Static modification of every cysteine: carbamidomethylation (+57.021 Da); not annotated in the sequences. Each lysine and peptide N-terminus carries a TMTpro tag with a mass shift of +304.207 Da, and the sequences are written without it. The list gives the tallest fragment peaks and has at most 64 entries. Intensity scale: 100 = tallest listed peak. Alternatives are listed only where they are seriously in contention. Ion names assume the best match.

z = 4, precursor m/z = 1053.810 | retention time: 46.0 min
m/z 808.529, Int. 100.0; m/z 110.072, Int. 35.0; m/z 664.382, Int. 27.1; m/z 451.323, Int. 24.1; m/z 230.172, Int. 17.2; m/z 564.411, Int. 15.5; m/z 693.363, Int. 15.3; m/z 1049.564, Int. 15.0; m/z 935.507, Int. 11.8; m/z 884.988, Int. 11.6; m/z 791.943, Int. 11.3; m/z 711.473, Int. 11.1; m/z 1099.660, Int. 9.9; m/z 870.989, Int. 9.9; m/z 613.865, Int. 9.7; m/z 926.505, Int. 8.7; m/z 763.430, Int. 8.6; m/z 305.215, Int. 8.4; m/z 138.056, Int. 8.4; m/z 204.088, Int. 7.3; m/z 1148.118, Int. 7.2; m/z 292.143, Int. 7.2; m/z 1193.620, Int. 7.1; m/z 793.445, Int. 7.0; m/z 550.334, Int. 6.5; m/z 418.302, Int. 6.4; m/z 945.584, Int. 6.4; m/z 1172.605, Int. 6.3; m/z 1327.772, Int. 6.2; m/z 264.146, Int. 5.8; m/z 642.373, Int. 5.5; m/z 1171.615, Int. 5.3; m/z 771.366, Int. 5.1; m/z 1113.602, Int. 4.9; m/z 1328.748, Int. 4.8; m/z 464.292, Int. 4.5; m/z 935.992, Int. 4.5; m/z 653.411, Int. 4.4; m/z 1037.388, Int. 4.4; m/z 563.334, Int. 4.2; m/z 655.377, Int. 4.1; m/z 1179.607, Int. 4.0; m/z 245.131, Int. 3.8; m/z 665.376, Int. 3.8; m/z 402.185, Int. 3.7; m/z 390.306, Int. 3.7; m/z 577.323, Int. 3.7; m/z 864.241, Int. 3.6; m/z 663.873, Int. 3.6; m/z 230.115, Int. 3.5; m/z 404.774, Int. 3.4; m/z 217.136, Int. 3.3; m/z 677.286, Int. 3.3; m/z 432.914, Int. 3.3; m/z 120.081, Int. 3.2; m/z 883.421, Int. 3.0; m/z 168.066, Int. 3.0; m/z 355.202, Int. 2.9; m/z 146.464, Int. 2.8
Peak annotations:
y1: 451.323
y2: 564.411
y3: 711.473
y4: 808.529
y4^2: 404.774
y5: 945.584
y7: 1099.660
y7^2: 550.334
y9: 1328.748
y12^2: 793.445
b1: 418.302
b3: 693.363
b4^2: 563.334
b5^2: 613.865
b6: 1327.772
b6^2: 664.382
b8^2: 763.430
b9^2: 791.943
b10^2: 884.988
b11^2: 935.507
b13^2: 1049.564
b14^2: 1113.602
b15^2: 1193.620
b6-H2O^2: 655.377
b11-H2O^2: 926.505
a1: 390.306
a3: 665.376
int. PF-CO: 217.136
int. QT: 230.115
int. PF: 245.131
int. PGH: 292.143
int. QCI: 402.185
immonium H: 110.072
immonium F: 120.081
intact tag: 305.215
Proposed sequence: LCDKTTPTGWTLDQCIQTGVDNPGHPFIK (very strong)
Mods: only the fixed ones
Intensity explained: 76%
Source protein: Creatine kinase U-type, mitochondrial (Ckmt1, P30275)
Organism: Mus musculus
Residues the ladder does not order: C2-D3, P7-T8, L12-D13, I16-Q17, T18-V20, D21-N22, P23-G24

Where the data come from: This sample is of Mus musculus origin. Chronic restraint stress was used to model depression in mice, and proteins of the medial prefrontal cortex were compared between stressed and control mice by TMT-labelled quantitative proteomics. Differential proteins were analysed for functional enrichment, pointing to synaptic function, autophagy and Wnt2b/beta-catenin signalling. Sample conditions: material: medial prefrontal cortex. Proteins were digested with trypsin. Mass spectrometer used: Orbitrap Fusion Lumos.